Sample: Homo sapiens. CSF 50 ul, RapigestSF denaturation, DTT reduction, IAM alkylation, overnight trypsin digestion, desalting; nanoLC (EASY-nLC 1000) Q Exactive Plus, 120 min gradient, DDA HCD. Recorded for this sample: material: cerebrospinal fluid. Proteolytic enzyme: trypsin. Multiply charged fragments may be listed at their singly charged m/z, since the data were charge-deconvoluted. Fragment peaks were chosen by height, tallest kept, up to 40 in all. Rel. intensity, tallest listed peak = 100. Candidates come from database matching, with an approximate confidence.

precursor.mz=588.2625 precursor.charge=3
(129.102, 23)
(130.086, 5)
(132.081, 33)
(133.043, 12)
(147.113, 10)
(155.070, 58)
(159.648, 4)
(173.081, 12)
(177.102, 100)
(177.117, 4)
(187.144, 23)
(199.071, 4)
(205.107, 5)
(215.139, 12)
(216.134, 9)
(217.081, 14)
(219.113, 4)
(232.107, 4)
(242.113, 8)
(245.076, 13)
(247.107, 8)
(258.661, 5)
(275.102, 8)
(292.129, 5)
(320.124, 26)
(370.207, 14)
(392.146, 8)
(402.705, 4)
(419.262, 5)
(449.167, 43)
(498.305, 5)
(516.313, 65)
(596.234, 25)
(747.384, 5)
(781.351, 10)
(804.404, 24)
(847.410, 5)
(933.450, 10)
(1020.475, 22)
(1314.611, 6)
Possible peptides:
* [Carbamidomethyl]-FDEFFSEGC[Carbamidomethyl]APGSKK (70%)
Annotation: 147.113 [y1] | 419.262 [y4] | 516.313 [y5] | 258.661 [y5(2+)] | 747.384 [y7] | 804.404 [y8] | 402.705 [y8(2+)] | 933.450 [y9] | 1020.475 [y10] | 1314.611 [y12] | 320.124 [b2] | 449.167 [b3] | 596.234 [b4] | 129.102 [y1-H2O] | 130.086 [y1-NH3] | 498.305 [y5-H2O] | 177.102 [a1] | 292.129 [a2] | 199.071 [SE-H2O internal] | 216.134 [SK internal] | 217.081 [SE internal] | 242.113 [PGS internal] | 245.076 [DE internal] | 370.207 [PGSK internal] | 392.146 [DEF internal] | 133.043 [immonium C(cam)]